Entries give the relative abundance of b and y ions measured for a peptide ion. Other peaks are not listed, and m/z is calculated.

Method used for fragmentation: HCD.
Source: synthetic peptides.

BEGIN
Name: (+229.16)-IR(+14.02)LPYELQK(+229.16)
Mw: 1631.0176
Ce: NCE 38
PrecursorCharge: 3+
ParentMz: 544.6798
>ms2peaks
504.334=999 <y2+>
376.276=849 <y1+>
508.311=809 <b6++>
746.461=719 <y4+>
617.418=669 <y3+>
257.189=260 <b2++>
343.254=260 <b1+>
1015.614=170 <b6+>
564.853=150 <b7++>
628.882=150 <b8++>
1006.577=150 <y6+>
443.789=120 <b5++>
909.524=110 <y5+>
313.731=80 <b3++>
503.792=80 <y6++>
1128.698=70 <b7+>
252.671=50 <y2++>
309.213=50 <y3++>
362.258=50 <b4++>
1256.756=50 <b8+>
513.371=40 <b2+>
886.571=40 <b5+>
645.393=30 <y8++>
1119.661=30 <y7+>
626.455=20 <b3+>
END

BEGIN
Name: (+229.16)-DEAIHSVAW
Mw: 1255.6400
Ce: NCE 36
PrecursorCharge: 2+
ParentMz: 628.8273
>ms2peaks
658.361=999 <b4+>
441.730=490 <b6++>
398.214=430 <b5++>
545.277=410 <b3+>
474.240=80 <b2+>
205.097=60 <y1+>
276.134=60 <y2+>
795.420=60 <b5+>
491.264=40 <b7++>
526.782=40 <b8++>
345.197=30 <b1+>
882.452=30 <b6+>
599.294=10 <y5+>
END

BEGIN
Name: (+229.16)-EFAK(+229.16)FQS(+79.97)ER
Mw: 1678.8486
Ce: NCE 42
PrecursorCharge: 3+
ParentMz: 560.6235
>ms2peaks
175.119=999 <y1+>
467.792=769 <b4++>
541.326=400 <b5++>
359.213=390 <b1+>
304.162=280 <y2+>
506.281=200 <b2+>
605.355=180 <b6++>
577.318=150 <b3+>
END

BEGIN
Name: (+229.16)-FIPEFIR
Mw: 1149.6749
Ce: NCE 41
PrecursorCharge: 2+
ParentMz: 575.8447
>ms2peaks
490.323=999 <b2+>
377.239=899 <b1+>
175.119=859 <y1+>
716.418=769 <b4+>
661.367=490 <y5+>
435.271=370 <y3+>
863.486=240 <b5+>
774.451=180 <y6+>
288.203=80 <y2+>
564.314=30 <y4+>
587.375=20 <b3+>
331.187=10 <y5++>
END

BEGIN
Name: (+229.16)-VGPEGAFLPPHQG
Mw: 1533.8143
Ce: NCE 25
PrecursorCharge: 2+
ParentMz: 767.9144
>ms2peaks
535.262=999 <y5+>
1000.567=759 <b8+>
730.398=420 <b12++>
666.369=300 <b11++>
887.482=200 <b7+>
341.157=90 <y3+>
438.210=90 <y4+>
329.239=60 <b1+>
740.414=60 <b6+>
204.098=40 <y2+>
612.355=40 <b4+>
648.346=40 <y6+>
1097.619=40 <b9+>
1206.590=30 <y12+>
1331.731=30 <b11+>
386.260=20 <b2+>
923.473=10 <y9+>
END

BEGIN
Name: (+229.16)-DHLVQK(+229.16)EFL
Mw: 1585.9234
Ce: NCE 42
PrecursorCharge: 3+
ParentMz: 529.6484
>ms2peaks
482.256=999 <b2+>
345.197=270 <b1+>
595.340=220 <b3+>
241.632=170 <b2++>
298.174=110 <b3++>
694.409=60 <b4+>
765.471=50 <y4+>
893.529=40 <y5+>
347.708=30 <b4++>
132.102=20 <y1+>
279.170=20 <y2+>
411.737=20 <b5++>
590.366=20 <b6++>
992.598=20 <y6+>
654.887=10 <b7++>
822.467=10 <b5+>
END

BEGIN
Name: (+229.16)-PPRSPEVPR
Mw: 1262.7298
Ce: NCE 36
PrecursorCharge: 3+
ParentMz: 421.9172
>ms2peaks
447.256=999 <b6++>
175.119=689 <y1+>
597.336=669 <y5+>
290.692=509 <b3++>
371.240=500 <y3+>
684.367=380 <y6+>
272.172=360 <y2+>
299.171=310 <y5++>
500.283=280 <y4+>
496.790=260 <b7++>
327.223=150 <b1+>
469.264=140 <y8++>
334.208=90 <b4++>
893.504=90 <b6+>
937.521=50 <y8+>
382.734=30 <b5++>
992.573=20 <b7+>
342.687=10 <y6++>
END

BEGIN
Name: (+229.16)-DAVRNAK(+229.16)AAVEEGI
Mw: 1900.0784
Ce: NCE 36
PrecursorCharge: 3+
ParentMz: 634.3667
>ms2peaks
778.952=999 <y13++>
189.123=920 <y2+>
345.197=920 <b1+>
792.467=679 <b11++>
132.102=599 <y1+>
678.412=560 <b9++>
727.946=400 <b10++>
856.988=400 <b12++>
336.206=360 <b4++>
393.227=280 <b5++>
885.499=240 <b13++>
416.234=200 <b2+>
515.303=200 <b3+>
642.893=200 <b8++>
318.166=120 <y3+>
428.746=80 <b6++>
447.209=80 <y4+>
607.375=80 <b7++>
671.404=80 <b4+>
743.433=80 <y12++>
856.484=80 <b6+>
1230.689=80 <y10+>
523.308=40 <y8++>
1045.609=40 <y8+>
END

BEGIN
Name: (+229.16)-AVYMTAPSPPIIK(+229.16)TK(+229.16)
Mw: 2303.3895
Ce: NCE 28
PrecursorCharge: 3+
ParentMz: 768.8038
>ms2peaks
627.931=999 <y7++>
719.974=789 <y9++>
866.464=400 <b6+>
376.276=320 <y1+>
755.492=220 <y10++>
400.276=190 <b2+>
795.427=190 <b5+>
806.016=190 <y11++>
1050.549=180 <b8+>
301.207=160 <b1+>
563.339=160 <b3+>
694.380=140 <b4+>
953.068=140 <y13++>
871.536=130 <y12++>
474.336=100 <y4++>
477.323=90 <y2+>
914.544=80 <b13++>
579.405=70 <y6++>
1157.802=70 <y6+>
834.581=60 <y3+>
1254.855=50 <y7+>
417.794=40 <y3++>
947.665=40 <y4+>
END

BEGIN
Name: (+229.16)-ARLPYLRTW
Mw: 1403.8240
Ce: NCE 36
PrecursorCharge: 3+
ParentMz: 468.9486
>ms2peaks
835.446=999 <y6+>
229.158=884 <b2++>
738.393=723 <y5+>
575.330=539 <y4+>
415.758=321 <b5++>
472.300=241 <b6++>
205.097=195 <y1+>
301.207=195 <b1+>
948.530=161 <y7+>
306.145=149 <y2+>
418.227=103 <y6++>
462.246=103 <y3+>
830.509=80 <b5+>
285.700=57 <b3++>
334.226=57 <b4++>
943.593=57 <b6+>
457.308=46 <b2+>
600.874=34 <b8++>
END